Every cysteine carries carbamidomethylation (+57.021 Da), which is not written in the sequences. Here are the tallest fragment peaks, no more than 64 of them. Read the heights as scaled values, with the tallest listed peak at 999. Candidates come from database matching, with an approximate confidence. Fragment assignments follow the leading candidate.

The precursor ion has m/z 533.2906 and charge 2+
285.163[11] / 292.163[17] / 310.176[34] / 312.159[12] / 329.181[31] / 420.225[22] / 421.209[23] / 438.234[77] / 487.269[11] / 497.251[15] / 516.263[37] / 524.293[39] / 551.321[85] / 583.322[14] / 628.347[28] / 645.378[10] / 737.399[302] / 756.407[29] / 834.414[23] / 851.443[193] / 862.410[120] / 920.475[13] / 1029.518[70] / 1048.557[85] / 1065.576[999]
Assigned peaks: y2 +YK at 310.176 | y3 +Q at 438.234 | y4 +I at 551.321 | y5 +W at 737.399 | y6 +N at 851.443 | b2 +K(hib)N at 329.181 | b4 +WI at 628.347 | b5 +Q at 756.407 | y3-H2O at 420.225 | y3-NH3 at 421.209 | y6-NH3 at 834.414 | b2-NH3 at 312.159 | b3-H2O at 497.251 | a3 at 487.269 | parent-H2O++ at 524.293 | parent at 1065.576
Possible peptides:
1) K(hib)NWIQYK [strong]
Mods: hydroxyisobutyrylation on K1; Molecular formula: C51H76N12O13; Precursor error: +1.1 ppm; Share of listed intensity explained: 84%; Protein: Fibrinogen gamma chain (Fgg, Q8VCM7); Residues: 231-237; Observed mass: 1064.567 Da; Order not shown by the fragments: Y6-K7

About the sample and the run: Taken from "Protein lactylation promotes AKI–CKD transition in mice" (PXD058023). Sample species: Mus musculus. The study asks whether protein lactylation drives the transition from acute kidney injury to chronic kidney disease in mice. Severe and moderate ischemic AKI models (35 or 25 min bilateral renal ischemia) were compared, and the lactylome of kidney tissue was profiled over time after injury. Proteolysis was carried out with trypsin. The instrument in this experiment was timsTOF Pro. Note that fragments of known charge are reported as if singly charged.